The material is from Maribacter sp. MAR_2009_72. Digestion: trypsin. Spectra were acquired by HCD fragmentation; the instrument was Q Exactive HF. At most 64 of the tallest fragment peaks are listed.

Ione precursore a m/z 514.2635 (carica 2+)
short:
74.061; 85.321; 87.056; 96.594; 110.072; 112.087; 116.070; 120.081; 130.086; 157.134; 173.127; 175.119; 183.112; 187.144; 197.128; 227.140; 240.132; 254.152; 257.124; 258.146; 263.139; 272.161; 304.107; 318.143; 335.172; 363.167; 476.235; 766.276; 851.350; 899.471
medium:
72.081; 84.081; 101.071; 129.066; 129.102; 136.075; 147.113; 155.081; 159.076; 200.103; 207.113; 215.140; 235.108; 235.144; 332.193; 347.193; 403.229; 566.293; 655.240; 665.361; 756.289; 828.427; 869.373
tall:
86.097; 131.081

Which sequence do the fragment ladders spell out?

Precursor m/z 514.2635, charge 2+, neutral mass 1026.512 Da.

y series, read from the C-terminus, beginning at water plus a proton (19.018):
y1 147.113: +128.095 = K
y3 332.193: +185.080 = possibly A + N, or G + Q (order not shown)
y4 403.229: +71.036 = A
y5 566.293: +163.064 = Y
y6 665.361: +99.068 = V
y7 828.427: +163.066 = Y
y8 899.471: +71.044 = A
Step from the final y ion to the whole peptide (MH+): 128.05 = possibly Q, or A + G (order not shown)

b ladder, read from the N-terminal end, beginning with a proton (1.007):
b ion 129.066: +128.059 = possibly Q, or A + G (order not shown)
b ion 200.103: +71.037 = A
b ion 363.167: +163.064 = Y

What the steps support is {128.059}AYVYA{185.080}K; they leave the rest open.

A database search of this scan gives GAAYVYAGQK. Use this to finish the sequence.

Gap 128.059 -> GA (128.059)
Gap 185.080 -> GQ (185.080)
Whole peptide: calculated 1026.513 Da, measured 1026.512.

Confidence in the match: 0.99
Peak annotations:
* 72.081 = Imm-V
* 84.081 = Imm-K-NH3
* 101.071 = a2
* 129.066 = b2
* 129.102 = y1-H2O
* 130.086 = y1-NH3
* 136.075 = Imm-Y
* 147.113 = y1
* 200.103 = b3
* 257.124 = AGQ internal
* 258.146 = y2-NH3
* 332.193 = y3
* 335.172 = a4
* 363.167 = b4
* 403.229 = y4
* 566.293 = y5
* 665.361 = y6
* 828.427 = y7
* 899.471 = y8